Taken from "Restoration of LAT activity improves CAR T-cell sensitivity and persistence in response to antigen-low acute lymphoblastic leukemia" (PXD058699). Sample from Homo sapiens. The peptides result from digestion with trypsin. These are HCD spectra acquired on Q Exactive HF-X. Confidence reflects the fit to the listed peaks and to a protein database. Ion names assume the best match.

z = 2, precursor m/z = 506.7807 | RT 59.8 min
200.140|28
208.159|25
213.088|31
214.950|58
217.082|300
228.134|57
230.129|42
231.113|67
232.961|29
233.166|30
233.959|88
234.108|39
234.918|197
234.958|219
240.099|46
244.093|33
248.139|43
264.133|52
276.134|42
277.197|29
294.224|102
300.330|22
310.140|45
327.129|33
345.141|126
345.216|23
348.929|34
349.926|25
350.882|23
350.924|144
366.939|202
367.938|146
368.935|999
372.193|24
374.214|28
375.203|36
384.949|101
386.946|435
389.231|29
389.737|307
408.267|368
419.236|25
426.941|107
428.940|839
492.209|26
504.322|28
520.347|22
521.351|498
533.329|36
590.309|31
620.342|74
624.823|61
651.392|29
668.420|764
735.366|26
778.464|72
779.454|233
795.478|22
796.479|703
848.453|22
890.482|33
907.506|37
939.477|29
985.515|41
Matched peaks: 294.224 (y2 +LR[Label:13C(6)]); 408.267 (y3 +N); 521.351 (y4 +I); 668.420 (y5 +F); 796.479 (y6 +Q); 217.082 (b2 +SE); 345.141 (b3 +Q); 492.209 (b4 +F); 277.197 (y2-NH3); 504.322 (y4-NH3); 651.392 (y5-NH3); 779.454 (y6-NH3); 907.506 (y7-H2O); 327.129 (b3-H2O); 375.203 (int(FIN))
What it could be:
1. SEQFINLR[Label:13C(6)], probability 0.99
Modifications: a heavy SILAC label on R8
Calculated monoisotopic mass: 1011.5445 Da
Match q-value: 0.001
From protein: Calpain-1 catalytic subunit (CAPN1, P07384)